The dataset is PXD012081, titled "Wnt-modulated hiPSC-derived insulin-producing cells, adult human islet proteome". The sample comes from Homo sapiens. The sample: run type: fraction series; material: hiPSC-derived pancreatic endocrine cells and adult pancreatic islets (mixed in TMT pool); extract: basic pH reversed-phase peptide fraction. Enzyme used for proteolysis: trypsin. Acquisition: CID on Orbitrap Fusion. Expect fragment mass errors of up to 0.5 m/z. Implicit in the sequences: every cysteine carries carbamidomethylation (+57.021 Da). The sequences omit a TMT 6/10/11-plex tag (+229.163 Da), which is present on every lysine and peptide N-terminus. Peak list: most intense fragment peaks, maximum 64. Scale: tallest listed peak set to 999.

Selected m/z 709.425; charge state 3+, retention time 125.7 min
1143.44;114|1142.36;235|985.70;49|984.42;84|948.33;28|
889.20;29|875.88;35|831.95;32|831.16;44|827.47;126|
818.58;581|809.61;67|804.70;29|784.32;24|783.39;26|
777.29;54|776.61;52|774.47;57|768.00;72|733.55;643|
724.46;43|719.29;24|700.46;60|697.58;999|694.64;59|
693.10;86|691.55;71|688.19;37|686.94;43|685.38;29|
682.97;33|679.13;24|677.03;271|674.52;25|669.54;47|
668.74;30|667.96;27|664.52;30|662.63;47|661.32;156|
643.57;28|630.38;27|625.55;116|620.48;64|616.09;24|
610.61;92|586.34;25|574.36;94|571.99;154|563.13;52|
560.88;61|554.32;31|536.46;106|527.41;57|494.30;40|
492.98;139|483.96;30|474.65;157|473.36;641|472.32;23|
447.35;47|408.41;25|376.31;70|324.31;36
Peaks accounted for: y1+ = 376.31, y2+ = 473.36, y7++ = 492.98, b9++ = 536.46, b10++ = 571.99, y3+ = 574.36, y4+ = 661.32, y11++ = 664.52, b12++ = 677.03, y12++ = 693.10, b13++ = 733.55, y5+ = 774.47, b15-H2O++ = 818.58, y7+ = 984.42, b10+ = 1142.36, b10+ M+1 = 1143.44
Rank 1: LLASQGSQGAPLLSTPK
Estimated confidence: 99%
Chemical formula: C89[13C]8H166N22[15N]2O28
Theoretical neutral mass: 2125.2512 Da
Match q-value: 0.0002
Source protein: Kinesin-like protein KIF22 (KIF22, Q14807)
Position in protein: 449-465
Protein's organism: Homo sapiens
Neutral mass: 2125.253 Da
Order taken from the database: L1-Q5, S7-G9, P11-L12